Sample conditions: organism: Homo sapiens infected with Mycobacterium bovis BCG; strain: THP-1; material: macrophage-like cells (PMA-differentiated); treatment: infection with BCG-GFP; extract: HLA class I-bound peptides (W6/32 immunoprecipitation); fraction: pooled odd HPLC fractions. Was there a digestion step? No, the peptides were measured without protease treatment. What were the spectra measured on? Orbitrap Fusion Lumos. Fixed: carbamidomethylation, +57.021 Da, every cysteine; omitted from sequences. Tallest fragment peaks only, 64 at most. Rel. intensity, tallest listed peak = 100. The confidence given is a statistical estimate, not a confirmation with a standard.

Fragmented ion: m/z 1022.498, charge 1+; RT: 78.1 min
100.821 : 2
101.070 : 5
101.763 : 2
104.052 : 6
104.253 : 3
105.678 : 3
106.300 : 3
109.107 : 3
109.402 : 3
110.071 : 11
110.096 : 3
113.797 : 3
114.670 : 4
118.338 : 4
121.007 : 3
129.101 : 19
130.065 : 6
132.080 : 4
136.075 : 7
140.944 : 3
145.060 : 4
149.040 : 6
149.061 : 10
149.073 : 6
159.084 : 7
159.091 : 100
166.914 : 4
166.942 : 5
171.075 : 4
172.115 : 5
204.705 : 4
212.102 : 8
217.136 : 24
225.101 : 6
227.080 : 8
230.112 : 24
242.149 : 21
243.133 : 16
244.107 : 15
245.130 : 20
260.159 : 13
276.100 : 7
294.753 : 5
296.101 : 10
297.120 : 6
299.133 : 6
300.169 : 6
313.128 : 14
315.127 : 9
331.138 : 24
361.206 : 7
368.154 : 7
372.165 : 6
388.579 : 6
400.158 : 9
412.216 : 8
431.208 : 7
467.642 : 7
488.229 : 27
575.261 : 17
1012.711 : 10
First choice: MLWGSSTQL
Confidence in the match: 0.99
Modified residues: none
Explained intensity: 47%
Cleavages seen: 6 of 8
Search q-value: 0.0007
Source protein: Dedicator of cytokinesis protein 11 (DOCK11, Q5JSL3)
Location: 427-435
Order taken from the database: M1-L2, Q8-L9
Peak assignments:
100.821 : 2 <none>
101.070 : 5 <imm(Q)>
101.763 : 2 <none>
104.052 : 6 <imm(M)>
104.253 : 3 <none>
105.678 : 3 <none>
106.300 : 3 <none>
109.107 : 3 <none>
109.402 : 3 <none>
110.071 : 11 <none>
110.096 : 3 <none>
113.797 : 3 <none>
114.670 : 4 <none>
118.338 : 4 <none>
121.007 : 3 <none>
129.101 : 19 <none>
130.065 : 6 <none>
132.080 : 4 <none>
136.075 : 7 <none>
140.944 : 3 <none>
145.060 : 4 <none>
149.040 : 6 <none>
149.061 : 10 <none>
149.073 : 6 <none>
159.084 : 7 <none>
159.091 : 100 <imm(W)>
166.914 : 4 <none>
166.942 : 5 <none>
171.075 : 4 <none>
172.115 : 5 <none>
204.705 : 4 <none>
212.102 : 8 <none>
217.136 : 24 <a_2>
225.101 : 6 <none>
227.080 : 8 <none>
230.112 : 24 <none>
242.149 : 21 <y_2-H2O>
243.133 : 16 <none>
244.107 : 15 <none>
245.130 : 20 <b_2>
260.159 : 13 <y_2>
276.100 : 7 <none>
294.753 : 5 <none>
296.101 : 10 <none>
297.120 : 6 <none>
299.133 : 6 <none>
300.169 : 6 <none>
313.128 : 14 <internal WGS-H2O>
315.127 : 9 <none>
331.138 : 24 <internal WGS>
361.206 : 7 <y_3>
368.154 : 7 <none>
372.165 : 6 <none>
388.579 : 6 <none>
400.158 : 9 <none>
412.216 : 8 <none>
431.208 : 7 <b_3>
467.642 : 7 <none>
488.229 : 27 <b_4>
575.261 : 17 <b_5>
1012.711 : 10 <none>